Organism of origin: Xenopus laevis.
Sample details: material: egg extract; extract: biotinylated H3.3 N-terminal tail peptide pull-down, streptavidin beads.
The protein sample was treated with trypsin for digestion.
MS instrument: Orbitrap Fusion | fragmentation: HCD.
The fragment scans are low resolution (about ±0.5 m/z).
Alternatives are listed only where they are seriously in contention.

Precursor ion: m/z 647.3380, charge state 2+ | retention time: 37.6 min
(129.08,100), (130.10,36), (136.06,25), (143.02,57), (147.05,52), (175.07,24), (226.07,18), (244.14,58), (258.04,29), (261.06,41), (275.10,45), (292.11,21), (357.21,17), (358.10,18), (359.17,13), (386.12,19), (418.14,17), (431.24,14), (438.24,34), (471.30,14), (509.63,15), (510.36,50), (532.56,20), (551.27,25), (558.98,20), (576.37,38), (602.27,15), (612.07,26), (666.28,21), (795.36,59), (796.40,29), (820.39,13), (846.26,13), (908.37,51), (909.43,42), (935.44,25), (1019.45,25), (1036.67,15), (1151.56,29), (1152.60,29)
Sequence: AADQLEDIYKK
Estimated confidence: very high
PTMs: none
Molecular formula: C57H92N14O20
Share of listed intensity explained: 57%
Neutral mass: 1292.661 Da
Residues the ladder does not order: none
Ions assigned:
y1	147.05
y2	275.10
y3	438.24
y4	551.27
y5	666.28
y6	795.36
y7	908.37
y8	1036.67
y9	1151.56
y9(2+)	576.37
y10(2+)	612.07
b2	143.02
b3	258.04
b4	386.12
b9	1019.45
y1-18	129.08
a4	358.10
imm Y	136.06
y6+i	796.40